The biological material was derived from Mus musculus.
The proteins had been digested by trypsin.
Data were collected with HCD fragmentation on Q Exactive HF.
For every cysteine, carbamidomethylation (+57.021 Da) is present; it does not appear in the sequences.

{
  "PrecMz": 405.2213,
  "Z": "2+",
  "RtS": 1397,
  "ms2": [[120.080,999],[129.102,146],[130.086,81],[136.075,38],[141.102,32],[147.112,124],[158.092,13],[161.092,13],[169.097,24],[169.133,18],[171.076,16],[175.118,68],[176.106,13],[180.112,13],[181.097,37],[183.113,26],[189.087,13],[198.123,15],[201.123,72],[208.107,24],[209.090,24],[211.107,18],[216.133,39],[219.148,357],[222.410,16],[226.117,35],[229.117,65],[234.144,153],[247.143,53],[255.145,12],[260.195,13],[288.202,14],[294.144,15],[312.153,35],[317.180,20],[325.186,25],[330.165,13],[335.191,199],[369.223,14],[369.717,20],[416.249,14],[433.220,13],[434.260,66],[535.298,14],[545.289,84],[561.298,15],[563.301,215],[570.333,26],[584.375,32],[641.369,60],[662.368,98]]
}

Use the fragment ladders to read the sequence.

Precursor (2+) at m/z 405.2213: neutral mass 808.428 Da.

y series from the C-terminal end, starting value H2O + H+ (19.018):
y1 147.112: +128.094 = K
y2 234.144: +87.032 = S
y3 335.191: +101.047 = T
y4 434.260: +99.069 = V
y5 563.301: +129.041 = E
y6 662.368: +99.067 = V
MH+ exceeds the last y ion by 147.07, corresponding to F

Calculated mass 808.433 Da; matched peptide FVEVTSK.

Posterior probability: 99%
Annotated peaks: 120.080 = imm(F); 129.102 = y(1)-H2O+; 130.086 = y(1)-NH3+; 147.112 = y(1)+; 161.092 = int(TS-CO); 171.076 = int(TS-H2O); 183.113 = int(VT-H2O); 189.087 = int(TS); 201.123 = int(VT); 211.107 = int(VE-H2O); 216.133 = y(2)-H2O+; 219.148 = a(2)+; 229.117 = int(VE); 234.144 = y(2)+; 247.143 = b(2)+; 312.153 = int(EVT-H2O); 317.180 = y(3)-H2O+; 330.165 = int(EVT); 335.191 = y(3)+; 416.249 = y(4)-H2O+; 434.260 = y(4)+; 545.289 = y(5)-H2O+; 563.301 = y(5)+; 662.368 = y(6)+